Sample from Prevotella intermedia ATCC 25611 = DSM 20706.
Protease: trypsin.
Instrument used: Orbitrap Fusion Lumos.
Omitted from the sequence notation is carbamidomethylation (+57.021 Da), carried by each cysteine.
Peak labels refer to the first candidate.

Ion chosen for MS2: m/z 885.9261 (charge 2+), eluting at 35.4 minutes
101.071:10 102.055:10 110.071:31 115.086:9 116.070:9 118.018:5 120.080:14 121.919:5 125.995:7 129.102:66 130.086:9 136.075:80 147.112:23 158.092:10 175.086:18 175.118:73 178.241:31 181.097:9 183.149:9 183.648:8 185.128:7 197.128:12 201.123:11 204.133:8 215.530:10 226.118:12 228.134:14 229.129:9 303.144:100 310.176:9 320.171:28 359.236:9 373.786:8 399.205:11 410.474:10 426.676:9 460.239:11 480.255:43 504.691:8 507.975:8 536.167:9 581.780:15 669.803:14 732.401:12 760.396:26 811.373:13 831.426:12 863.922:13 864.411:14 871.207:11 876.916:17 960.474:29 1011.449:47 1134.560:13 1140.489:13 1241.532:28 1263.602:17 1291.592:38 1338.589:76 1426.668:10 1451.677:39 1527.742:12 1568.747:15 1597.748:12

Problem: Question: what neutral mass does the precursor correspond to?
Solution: 1769.838 Da, which is the difference m/z − 1.00728 multiplied by 2.

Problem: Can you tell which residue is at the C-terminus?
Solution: R, arginine.

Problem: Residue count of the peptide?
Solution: It has 14 residues.

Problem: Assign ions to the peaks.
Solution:
102.06  immonium E
136.08  immonium Y
158.09  y1-NH3
175.12  y1
229.13  y2-NH3
303.14  b2-NH3
320.17  b2
480.26  y4
581.78  b9²⁺
669.80  y11²⁺
732.40  a6
760.40  b6
811.37  y6
831.43  b7
876.92  p-H2O²⁺
960.47  b8
1011.45  y8
1140.49  y9
1241.53  y10
1263.60  a10
1291.59  b10
1338.59  y11
1451.68  y12

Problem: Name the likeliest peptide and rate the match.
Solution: YRLPTEAEW(+15.99)EYAAR
Estimated probability: 0.90